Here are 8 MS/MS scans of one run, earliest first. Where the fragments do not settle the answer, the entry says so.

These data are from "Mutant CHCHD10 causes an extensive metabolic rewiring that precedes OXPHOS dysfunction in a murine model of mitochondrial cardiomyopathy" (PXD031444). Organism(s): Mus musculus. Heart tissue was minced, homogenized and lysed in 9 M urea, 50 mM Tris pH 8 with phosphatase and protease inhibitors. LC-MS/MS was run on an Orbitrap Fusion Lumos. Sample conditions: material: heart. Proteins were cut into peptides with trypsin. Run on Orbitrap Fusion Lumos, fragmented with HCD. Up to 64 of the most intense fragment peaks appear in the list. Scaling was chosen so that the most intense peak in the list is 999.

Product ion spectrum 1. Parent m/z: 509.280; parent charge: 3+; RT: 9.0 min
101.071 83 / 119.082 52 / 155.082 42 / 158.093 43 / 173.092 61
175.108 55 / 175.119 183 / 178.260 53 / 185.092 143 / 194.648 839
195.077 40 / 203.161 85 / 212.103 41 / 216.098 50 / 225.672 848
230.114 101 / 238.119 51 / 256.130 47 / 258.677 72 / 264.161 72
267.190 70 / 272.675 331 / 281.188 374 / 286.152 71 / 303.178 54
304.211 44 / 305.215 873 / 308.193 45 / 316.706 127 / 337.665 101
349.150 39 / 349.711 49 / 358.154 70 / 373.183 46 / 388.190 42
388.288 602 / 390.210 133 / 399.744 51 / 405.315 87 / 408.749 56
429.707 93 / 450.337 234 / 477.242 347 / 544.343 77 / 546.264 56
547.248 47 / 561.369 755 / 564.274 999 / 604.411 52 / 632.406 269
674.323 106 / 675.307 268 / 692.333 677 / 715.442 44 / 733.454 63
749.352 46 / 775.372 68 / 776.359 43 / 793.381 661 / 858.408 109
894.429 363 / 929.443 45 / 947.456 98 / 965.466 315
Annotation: {"imm Q": 101.071, "AT-H2O internal": 155.082, "y_1-NH3": 158.093, "AT internal": 173.092, "y_1": 175.119, "TQ-H2O internal": 212.103, "QS internal": 216.098, "TQ internal": 230.114, "b_2-NH3(2+)": 272.675, "b_2(2+)": 281.188, "y_2-NH3": 286.152, "y_2": 303.178, "cleaved tag": 305.215, "b_3-NH3(2+)": 308.193, "b_3(2+)": 316.706, "y_6-H2O(2+)": 337.665, "y_3-NH3": 373.183, "y_7-H2O(2+)": 388.190, "y_3": 390.210, "a_1": 405.315, "b_5-H2O(2+)": 408.749, "y_4": 477.242, "b_2-NH3": 544.343, "y_5-H2O": 546.264, "y_5-NH3": 547.248, "b_2": 561.369, "y_5": 564.274, "a_3": 604.411, "b_3": 632.406, "y_6-H2O": 674.323, "y_6-NH3": 675.307, "y_6": 692.333, "b_4-H2O": 715.442, "b_4": 733.454, "y_7-H2O": 775.372, "y_7-NH3": 776.359, "y_7": 793.381, "y_8": 894.429, "y_9-H2O": 947.456, "y_9": 965.466}
First choice: K(+304.21)QATTQSSSQR [0.70]; or (+304.21)-KQATTQSSSQR [0.30]
Localization is not certain.
Measured neutral mass: 1524.818 Da

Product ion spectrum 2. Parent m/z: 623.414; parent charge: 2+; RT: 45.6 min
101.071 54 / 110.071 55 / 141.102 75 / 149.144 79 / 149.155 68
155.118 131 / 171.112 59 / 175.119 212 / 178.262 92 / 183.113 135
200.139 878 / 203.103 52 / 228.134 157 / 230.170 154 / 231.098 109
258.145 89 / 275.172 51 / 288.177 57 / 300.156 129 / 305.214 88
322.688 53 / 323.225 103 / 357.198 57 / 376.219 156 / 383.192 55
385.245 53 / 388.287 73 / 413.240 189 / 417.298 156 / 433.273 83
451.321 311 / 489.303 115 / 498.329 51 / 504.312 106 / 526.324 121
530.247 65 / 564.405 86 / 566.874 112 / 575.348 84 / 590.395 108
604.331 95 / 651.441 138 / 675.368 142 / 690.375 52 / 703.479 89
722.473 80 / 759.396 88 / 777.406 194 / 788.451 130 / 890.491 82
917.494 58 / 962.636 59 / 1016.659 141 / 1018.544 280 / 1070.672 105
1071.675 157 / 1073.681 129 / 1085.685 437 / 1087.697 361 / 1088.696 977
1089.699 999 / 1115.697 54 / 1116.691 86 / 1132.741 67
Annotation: {"b_2": 171.112, "y_1": 175.119, "cleaved tag": 305.214, "a_4": 385.245, "b_4": 413.240, "y_4(2+)": 417.298, "a_5": 498.329, "b_5": 526.324, "y_7(2+)": 566.874, "y_2-NH3": 590.395, "y_3-NH3": 703.479, "y_5": 962.636, "y_7": 1132.741}
First choice: IGIEIIK(+304.21)R [0.85]
Intensity explained: 14% | Measured neutral mass: 1244.813 Da | Order not shown by the fragments: I6-K7

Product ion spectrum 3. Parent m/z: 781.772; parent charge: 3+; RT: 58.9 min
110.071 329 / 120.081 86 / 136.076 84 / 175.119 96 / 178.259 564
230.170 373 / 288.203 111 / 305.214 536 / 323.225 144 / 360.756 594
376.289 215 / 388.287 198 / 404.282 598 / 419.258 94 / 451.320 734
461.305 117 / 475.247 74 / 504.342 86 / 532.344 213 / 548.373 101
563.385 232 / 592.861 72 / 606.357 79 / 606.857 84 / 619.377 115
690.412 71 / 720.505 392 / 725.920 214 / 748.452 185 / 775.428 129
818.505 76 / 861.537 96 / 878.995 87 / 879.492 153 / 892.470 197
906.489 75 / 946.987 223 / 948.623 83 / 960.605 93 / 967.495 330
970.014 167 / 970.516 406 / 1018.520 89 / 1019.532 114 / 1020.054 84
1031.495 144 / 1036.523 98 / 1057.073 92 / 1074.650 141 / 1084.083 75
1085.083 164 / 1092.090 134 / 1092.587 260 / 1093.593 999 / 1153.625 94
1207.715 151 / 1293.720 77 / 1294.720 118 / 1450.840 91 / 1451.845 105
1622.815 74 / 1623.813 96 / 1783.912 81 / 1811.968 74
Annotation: {"cleaved tag": 305.214, "y_3(2+)": 360.756, "a_1": 376.289, "b_1": 404.282, "y_1": 451.320, "b_2": 461.305, "a_3": 504.342, "b_3": 532.344, "b_4": 619.377, "b_5": 690.412, "y_3": 720.505, "y_10(2+)": 725.920, "prec-H2O(3+)": 775.428, "y_4-NH3": 818.505, "b_7": 892.470, "y_5": 948.623, "y_16(2+)": 970.014, "y_16(2+) 13C": 970.516, "b_9-H2O": 1018.520, "b_9": 1036.523, "y_7": 1207.715, "y_10": 1450.840, "y_10 13C": 1451.845, "b_14": 1622.815, "b_14 13C": 1623.813}
First choice: (+304.21)-VGASASDGSVC(+57.02)VLDLRK(+304.21) selected as M+1 [0.99]
Intensity explained: 46% | Measured neutral mass: 2342.294 Da (M+1 peak) | Order not shown by the fragments: S6-D7, G8-S9, C11-V12, L13-D14, L15-R16

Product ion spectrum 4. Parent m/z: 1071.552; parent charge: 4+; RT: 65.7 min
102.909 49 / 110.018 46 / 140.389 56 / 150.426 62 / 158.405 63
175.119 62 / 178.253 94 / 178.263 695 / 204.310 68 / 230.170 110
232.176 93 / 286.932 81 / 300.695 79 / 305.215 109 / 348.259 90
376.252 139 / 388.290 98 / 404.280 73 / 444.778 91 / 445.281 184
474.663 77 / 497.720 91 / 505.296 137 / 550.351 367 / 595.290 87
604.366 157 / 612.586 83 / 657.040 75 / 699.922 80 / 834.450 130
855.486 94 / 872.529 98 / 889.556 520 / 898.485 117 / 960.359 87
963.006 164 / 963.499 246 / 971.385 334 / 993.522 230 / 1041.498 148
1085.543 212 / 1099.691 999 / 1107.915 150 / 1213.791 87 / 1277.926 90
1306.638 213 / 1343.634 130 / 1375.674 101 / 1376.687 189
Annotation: {"y_1": 175.119, "cleaved tag": 305.215, "a_1": 348.259, "b_1": 376.252, "y_5(2+)": 445.281, "b_2": 505.296, "y_7(2+)": 550.351, "b_3": 604.366, "b_5": 834.450, "y_13-NH3(2+)": 855.486, "y_5-NH3": 872.529, "y_5": 889.556, "b_11(2+)": 898.485, "b_12(2+)": 963.006, "b_6": 963.499, "y_7": 1099.691, "b_9": 1306.638}
First choice: (+304.21)-AEVTEEVEDGK(+304.21)EEDEEEEAENALPIPANK(+304.21)R selected as M+1 [0.70]; or (+304.21)-AEVTEEVEDGK(+304.21)EEDEEEEAEN(+0.98)ALPIPANK(+304.21)R [0.15]
A deamidated peptide is hard to tell from a heavier isotope of the unmodified one.
Measured neutral mass: 4282.179 Da (M+1 peak)

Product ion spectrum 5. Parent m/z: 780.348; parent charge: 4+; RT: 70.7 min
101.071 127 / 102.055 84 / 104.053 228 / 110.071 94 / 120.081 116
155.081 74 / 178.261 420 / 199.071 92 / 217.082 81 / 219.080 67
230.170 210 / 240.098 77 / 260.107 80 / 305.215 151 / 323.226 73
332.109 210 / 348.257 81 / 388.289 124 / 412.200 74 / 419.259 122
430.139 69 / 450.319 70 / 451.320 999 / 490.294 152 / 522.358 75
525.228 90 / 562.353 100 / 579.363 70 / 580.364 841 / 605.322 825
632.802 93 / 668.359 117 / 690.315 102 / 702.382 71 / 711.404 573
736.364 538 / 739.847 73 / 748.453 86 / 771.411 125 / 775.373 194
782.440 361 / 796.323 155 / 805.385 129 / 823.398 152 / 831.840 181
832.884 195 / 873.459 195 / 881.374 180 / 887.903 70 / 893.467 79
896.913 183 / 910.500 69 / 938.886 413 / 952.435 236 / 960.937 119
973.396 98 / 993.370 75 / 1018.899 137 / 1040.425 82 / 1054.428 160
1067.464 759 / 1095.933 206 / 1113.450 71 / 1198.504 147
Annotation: no assignments
First choice: unknown
Measured neutral mass: 3117.363 Da

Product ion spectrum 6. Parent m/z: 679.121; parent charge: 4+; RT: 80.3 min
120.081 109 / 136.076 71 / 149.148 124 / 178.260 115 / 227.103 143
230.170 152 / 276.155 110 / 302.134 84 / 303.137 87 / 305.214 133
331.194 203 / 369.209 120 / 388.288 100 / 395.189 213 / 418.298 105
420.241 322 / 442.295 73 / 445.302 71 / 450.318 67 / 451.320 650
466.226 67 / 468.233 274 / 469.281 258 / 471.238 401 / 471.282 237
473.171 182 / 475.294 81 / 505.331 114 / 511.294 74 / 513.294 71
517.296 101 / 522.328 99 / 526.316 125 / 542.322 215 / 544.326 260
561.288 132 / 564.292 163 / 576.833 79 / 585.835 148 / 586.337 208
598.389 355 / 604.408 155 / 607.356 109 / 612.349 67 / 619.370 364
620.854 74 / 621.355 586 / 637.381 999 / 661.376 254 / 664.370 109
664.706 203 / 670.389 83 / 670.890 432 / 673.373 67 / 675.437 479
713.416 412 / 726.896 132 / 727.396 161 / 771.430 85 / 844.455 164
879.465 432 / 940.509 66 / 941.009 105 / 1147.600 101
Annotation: {"imm Y": 136.076, "cleaved tag": 305.214, "b_1": 418.298, "y_1": 451.320, "b_2": 505.331, "y_3(2+)": 522.328, "y_5(2+)": 661.376, "b_4": 675.437, "y_6(2+)": 726.896, "y_6(2+) 13C": 727.396, "b_8": 1147.600}
First choice: (+304.21)-LSVAPEMDIMDYC(+57.02)K(+304.21)K(+304.21) selected as M+1 [0.99]
Intensity explained: 19% | Measured neutral mass: 2712.455 Da (M+1 peak) | Order not shown by the fragments: V3-A4, P5-D8, D11-Y12, C13-K14

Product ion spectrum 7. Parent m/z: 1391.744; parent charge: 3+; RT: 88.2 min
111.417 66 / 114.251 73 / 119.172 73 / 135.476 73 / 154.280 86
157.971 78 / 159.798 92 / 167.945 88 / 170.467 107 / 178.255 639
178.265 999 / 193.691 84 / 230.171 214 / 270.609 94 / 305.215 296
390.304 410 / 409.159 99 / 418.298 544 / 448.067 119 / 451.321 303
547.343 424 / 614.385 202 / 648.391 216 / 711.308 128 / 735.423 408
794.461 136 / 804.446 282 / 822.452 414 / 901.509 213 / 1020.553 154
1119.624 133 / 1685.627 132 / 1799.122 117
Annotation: {"cleaved tag": 305.215, "a_1": 390.304, "b_1": 418.298, "y_1": 451.321, "b_2": 547.343, "y_2": 614.385, "b_3": 648.391, "b_4": 735.423, "a_5": 794.461, "b_5-H2O": 804.446, "b_5": 822.452, "y_4": 901.509, "b_7": 1020.553, "b_8": 1119.624}
First choice: (+304.21)-IETSSPTVTEGQTLDLN(+0.98)C(+57.02)VVVGRPQATITWYK(+304.21) [0.35]; or (+304.21)-IETSSPTVTEGQTLDLNC(+57.02)VVVGRPQATITWYK(+304.21) selected as M+1 [0.35]; or (+304.21)-IETSSPTVTEGQ(+0.98)TLDLNC(+57.02)VVVGRPQATITWYK(+304.21) [0.10]; or (+304.21)-IETSSPTVTEGQTLDLNC(+57.02)VVVGRPQ(+0.98)ATITWYK(+304.21) [0.10]
A deamidated peptide is hard to tell from a heavier isotope of the unmodified one.
Measured neutral mass: 4172.210 Da

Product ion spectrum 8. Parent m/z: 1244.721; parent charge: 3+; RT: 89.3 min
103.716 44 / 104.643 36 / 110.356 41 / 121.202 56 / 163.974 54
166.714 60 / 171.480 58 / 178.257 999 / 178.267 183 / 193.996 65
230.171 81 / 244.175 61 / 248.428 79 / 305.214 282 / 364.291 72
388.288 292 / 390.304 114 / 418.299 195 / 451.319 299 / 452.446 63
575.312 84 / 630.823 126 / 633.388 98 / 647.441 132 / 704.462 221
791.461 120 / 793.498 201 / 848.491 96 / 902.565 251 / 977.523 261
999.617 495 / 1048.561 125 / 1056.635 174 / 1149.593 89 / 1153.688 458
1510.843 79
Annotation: {"cleaved tag": 305.214, "a_1": 390.304, "b_1": 418.299, "y_1": 451.319, "b_3": 633.388, "y_3": 647.441, "y_4": 704.462, "b_5": 791.461, "y_10(2+)": 793.498, "y_6": 902.565, "b_7": 977.523, "y_7": 999.617, "b_8": 1048.561, "y_8": 1056.635, "b_9": 1149.593, "y_9": 1153.688}
First choice: (+304.21)-LTNSAGEATETLNVIVLDK(+304.21)PGPPTGPVK(+304.21) selected as M+1 [0.95]
Intensity explained: 57% | Measured neutral mass: 3731.141 Da (M+1 peak) | Order not shown by the fragments: T2-N3, S4-A5, G6-E7, E10-D18, P23-T24, P26-V27